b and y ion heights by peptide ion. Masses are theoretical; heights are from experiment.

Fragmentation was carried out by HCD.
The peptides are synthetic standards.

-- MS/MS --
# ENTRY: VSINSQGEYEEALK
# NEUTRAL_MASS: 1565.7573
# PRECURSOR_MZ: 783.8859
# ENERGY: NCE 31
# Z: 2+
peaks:
ion 938.447: 9999 [y8]
ion 1153.537: 6074 [y10]
ion 1267.580: 6035 [y11]
ion 147.113: 3598 [y1]
ion 752.383: 3313 [y6]
ion 187.108: 3174 [b2]
ion 331.234: 2624 [y3]
ion 1066.505: 2251 [y9]
ion 460.277: 1770 [y4]
ion 260.197: 1460 [y2]
ion 589.319: 1401 [y5]
ion 414.235: 1158 [b4]
ion 1380.664: 529 [y12]
ion 501.267: 520 [b5]

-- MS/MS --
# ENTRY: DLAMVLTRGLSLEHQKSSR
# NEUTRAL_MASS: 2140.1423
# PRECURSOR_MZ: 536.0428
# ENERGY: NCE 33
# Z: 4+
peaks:
ion 638.351: 9999 [y17+++]
ion 614.672: 3894 [y16+++]
ion 570.992: 2478 [y15+++]
ion 229.118: 1676 [b2]
ion 537.969: 1289 [y14+++]
ion 371.701: 794 [y6++]
ion 300.155: 771 [b3]
ion 605.337: 704 [y5]
ion 855.984: 553 [y15++]
ion 806.450: 542 [y14++]
ion 477.278: 496 [y4]
ion 175.119: 379 [y1]
ion 742.395: 342 [y6]
ion 500.274: 275 [y13+++]
ion 349.183: 206 [y3]
ion 621.333: 204 [y11++]
ion 749.908: 176 [y13++]
ion 627.340: 102 [b17+++]
ion 436.223: 93 [y7++]
ion 699.384: 83 [y12++]
ion 431.196: 82 [b4]
ion 492.765: 59 [y8++]
ion 466.592: 59 [y12+++]

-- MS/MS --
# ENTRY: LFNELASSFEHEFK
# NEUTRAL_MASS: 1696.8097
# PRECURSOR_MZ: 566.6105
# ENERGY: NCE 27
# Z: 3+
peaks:
ion 719.336: 9999 [y12++]
ion 792.870: 4980 [y13++]
ion 261.160: 2448 [b2]
ion 1081.495: 1824 [y9]
ion 597.793: 1811 [y10++]
ion 147.113: 1310 [y1]
ion 505.733: 1310 [y8++]
ion 1010.458: 1091 [y8]
ion 541.251: 1059 [y9++]
ion 923.426: 909 [y7]
ion 560.283: 771 [y4]
ion 294.181: 751 [y2]
ion 462.217: 704 [y7++]

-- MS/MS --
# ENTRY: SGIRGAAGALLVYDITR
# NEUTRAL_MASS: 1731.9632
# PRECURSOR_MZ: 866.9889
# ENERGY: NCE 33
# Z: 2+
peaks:
ion 389.251: 9999 [y3]
ion 1344.727: 7763 [b14]
ion 175.119: 4528 [y1]
ion 1319.732: 3779 [y13]
ion 1120.636: 3051 [y10]
ion 1191.673: 2837 [y11]
ion 854.484: 2632 [b10]
ion 967.568: 2397 [b11]
ion 414.246: 2174 [b4]
ion 741.400: 1910 [b9]
ion 427.746: 1686 [b10++]
ion 879.493: 1542 [y7]
ion 484.288: 1533 [b11++]
ion 992.578: 867 [y8]
ion 1066.637: 864 [b12]
ion 766.409: 816 [y6]
ion 667.341: 713 [y5]
ion 1457.811: 591 [b15]
ion 823.473: 531 [y16++]